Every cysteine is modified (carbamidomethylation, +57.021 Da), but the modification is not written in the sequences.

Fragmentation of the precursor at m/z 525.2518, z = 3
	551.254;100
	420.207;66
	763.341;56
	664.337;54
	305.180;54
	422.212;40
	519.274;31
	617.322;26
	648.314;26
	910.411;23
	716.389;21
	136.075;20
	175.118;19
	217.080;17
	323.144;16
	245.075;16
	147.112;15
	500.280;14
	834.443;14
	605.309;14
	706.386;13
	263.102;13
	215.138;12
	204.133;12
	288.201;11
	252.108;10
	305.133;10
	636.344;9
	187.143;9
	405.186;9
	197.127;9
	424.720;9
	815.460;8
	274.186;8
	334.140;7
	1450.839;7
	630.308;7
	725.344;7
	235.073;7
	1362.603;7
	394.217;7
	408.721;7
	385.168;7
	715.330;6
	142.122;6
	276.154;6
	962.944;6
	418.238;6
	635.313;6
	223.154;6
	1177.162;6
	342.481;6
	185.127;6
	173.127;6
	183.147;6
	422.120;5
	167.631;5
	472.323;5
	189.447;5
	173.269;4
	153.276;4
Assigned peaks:
m/z 551.254: b5+
m/z 420.207: y4+
m/z 763.341: y7+
m/z 664.337: b6+
m/z 305.180: y3+
m/z 422.212: b4+
m/z 519.274: y5+
m/z 648.314: y6+
m/z 910.411: y8+
m/z 217.080: internal N(deam)T
m/z 323.144: b3+
m/z 245.075: internal DE
m/z 147.112: y1+
m/z 263.102: internal FD
m/z 204.133: y2+
m/z 252.108: b2+
m/z 305.133: b3-H2O+
m/z 636.344: a6+
m/z 405.186: b4-NH3+
m/z 630.308: y6-H2O+
m/z 394.217: a4+
Likeliest peptide: HNAVEIFDEVN(deam)TGK
ID confidence: very strong, 99%
Modifications: deamidation on N11 | Calculated monoisotopic mass: 1572.7420 Da | Explained intensity: 62% | Bond coverage: 12 of 13 | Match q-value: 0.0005 | Residues whose order the peaks leave open: H1-N2

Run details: The proteins underwent trypsin digestion. Setup: Orbitrap Fusion Lumos, HCD.